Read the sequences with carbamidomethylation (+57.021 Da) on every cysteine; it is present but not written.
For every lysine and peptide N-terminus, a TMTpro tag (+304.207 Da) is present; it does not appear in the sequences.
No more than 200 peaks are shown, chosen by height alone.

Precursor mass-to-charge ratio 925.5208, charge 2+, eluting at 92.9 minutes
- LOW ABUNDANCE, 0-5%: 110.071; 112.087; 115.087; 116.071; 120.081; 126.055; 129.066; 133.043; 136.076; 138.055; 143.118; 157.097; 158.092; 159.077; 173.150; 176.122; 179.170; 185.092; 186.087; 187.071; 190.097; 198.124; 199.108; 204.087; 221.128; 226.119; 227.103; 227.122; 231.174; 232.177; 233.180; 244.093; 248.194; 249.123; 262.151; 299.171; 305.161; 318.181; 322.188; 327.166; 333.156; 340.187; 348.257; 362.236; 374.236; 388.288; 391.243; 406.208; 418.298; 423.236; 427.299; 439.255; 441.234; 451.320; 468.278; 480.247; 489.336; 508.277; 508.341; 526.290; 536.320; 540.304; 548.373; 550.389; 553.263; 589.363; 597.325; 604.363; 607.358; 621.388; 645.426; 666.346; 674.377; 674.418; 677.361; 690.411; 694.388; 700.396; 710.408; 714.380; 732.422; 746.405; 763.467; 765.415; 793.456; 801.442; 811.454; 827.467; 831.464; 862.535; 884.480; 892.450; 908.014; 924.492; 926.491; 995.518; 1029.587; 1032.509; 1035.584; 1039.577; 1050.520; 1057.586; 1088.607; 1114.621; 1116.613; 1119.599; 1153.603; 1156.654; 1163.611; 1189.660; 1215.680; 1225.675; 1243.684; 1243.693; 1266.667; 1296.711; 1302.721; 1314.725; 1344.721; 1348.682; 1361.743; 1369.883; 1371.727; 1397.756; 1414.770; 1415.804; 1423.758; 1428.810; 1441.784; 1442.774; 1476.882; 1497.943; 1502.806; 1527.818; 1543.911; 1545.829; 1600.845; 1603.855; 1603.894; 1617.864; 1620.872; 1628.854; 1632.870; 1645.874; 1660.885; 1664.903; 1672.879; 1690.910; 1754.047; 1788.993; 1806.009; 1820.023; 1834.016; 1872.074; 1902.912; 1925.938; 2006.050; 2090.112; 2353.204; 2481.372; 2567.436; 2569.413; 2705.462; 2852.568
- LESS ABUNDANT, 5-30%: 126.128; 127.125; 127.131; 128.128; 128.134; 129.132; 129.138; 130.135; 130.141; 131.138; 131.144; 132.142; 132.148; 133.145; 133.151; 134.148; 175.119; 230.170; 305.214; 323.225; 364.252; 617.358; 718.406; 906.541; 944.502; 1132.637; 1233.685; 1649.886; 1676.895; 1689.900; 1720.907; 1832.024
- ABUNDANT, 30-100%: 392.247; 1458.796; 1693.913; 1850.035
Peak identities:
ion	m/z
y1	175.12
y2	322.19
y3	423.24
y4	536.32
y5	607.36
y6	694.39
y7	793.46
y8	906.54
y9	1035.58
y10	1132.64
y11	1233.69
y12	1361.74
y13	1458.80
b1	392.25
b3	617.36
b4	718.41
b6	944.50
b7	1057.59
b8	1156.65
b9	1243.68
b10	1314.73
y1-NH3	158.09
y2-NH3	305.16
y3-NH3	406.21
y6-NH3	677.36
y10-H2O	1114.62
y11-H2O	1215.68
y12-NH3	1344.72
b4-H2O	700.40
b7-H2O	1039.58
b9-H2O	1225.68
b10-H2O	1296.71
a1	364.25
a3	589.36
a4	690.41
a7	1029.59
precursor	1850.04
int. PQT	327.17
int. PEL	340.19
int. PELV	439.26
int. TPEL	441.23
int. PELVS	526.29
int. PQTPE	553.26
int. PELVSA	597.33
int. PQTPEL	666.35
immonium R-NH3	112.09
immonium F	120.08
tag ion	305.21
reporter ion	126.13
reporter ion	127.13
reporter ion	127.13
reporter ion	128.13
reporter ion	128.13
reporter ion	129.13
reporter ion	129.14
reporter ion	130.14
reporter ion	130.14
reporter ion	131.14
reporter ion	131.14
reporter ion	132.14
reporter ion	132.15
reporter ion	133.15
reporter ion	133.15
reporter ion	134.15
y1 13C	176.12
Peptide: SPQTPELVSALTFR, secure, 99%
PTMs: only the fixed ones
Formula: C77[13C]7H137N19[15N]2O25
Precursor mass error: +0.0 ppm
Order not fixed by the main ion series: none

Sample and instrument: In terms of species, the sample is from Rattus norvegicus. Proteolysis was carried out with trypsin. The measurements were made on Q Exactive HF.